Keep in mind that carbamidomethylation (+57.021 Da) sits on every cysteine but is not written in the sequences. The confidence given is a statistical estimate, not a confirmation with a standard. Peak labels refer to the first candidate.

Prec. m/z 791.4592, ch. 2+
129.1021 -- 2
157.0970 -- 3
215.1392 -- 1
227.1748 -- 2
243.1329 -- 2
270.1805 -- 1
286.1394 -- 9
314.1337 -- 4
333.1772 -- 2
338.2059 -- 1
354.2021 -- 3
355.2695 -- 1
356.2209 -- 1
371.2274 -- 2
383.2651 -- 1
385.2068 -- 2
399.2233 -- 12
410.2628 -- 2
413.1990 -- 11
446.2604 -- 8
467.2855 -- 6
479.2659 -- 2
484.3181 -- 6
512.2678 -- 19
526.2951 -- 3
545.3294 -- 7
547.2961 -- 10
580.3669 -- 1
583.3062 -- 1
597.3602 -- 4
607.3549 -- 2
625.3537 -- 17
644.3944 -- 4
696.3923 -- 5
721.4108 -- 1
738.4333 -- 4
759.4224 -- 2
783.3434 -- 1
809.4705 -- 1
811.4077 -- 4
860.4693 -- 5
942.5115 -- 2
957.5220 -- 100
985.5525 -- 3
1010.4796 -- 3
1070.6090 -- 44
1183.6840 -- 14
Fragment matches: a2 129.1021 | b2 157.0970 | internal-EL-CO 215.1392 | internal-LL 227.1748 | internal-EL 243.1329 | b3 286.1394 | internal-PTD 314.1337 | y3 333.1772 | a4 371.2274 | internal-VVIA 383.2651 | b4 399.2233 | y4 446.2604 | y9(2+) 479.2659 | internal-PTDVV 512.2678 | y5 545.3294 | internal-PTDVVI 625.3537 | y6 644.3944 | y7 759.4224 | y8 860.4693 | y9 957.5220 | y10 1070.6090 | y11 1183.6840
Sequences that fit:
1. GVELLLPTDVVIADK	secure
PTMs: none
Calculated mass: 1580.9025 Da
Mass error: +0.8 ppm
Matched intensity: 76%
Bond coverage: 11 of 14
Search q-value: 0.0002
From protein: Phosphoglycerate kinase (A6XGS1)

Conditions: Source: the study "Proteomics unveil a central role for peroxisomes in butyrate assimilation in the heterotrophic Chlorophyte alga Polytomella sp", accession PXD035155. Sampled organism(s): Polytomella sp. SAG 198.80. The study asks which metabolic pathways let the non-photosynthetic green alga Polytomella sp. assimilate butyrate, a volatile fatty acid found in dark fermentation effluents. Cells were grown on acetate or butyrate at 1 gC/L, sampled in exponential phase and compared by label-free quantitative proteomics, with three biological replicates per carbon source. The sample: strain: SAG 198.80; material: cells; medium: HBP medium with butyrate (1 gC/L); time: exponential growth phase. The proteins underwent trypsin digestion. Instrument = Q Exactive HF.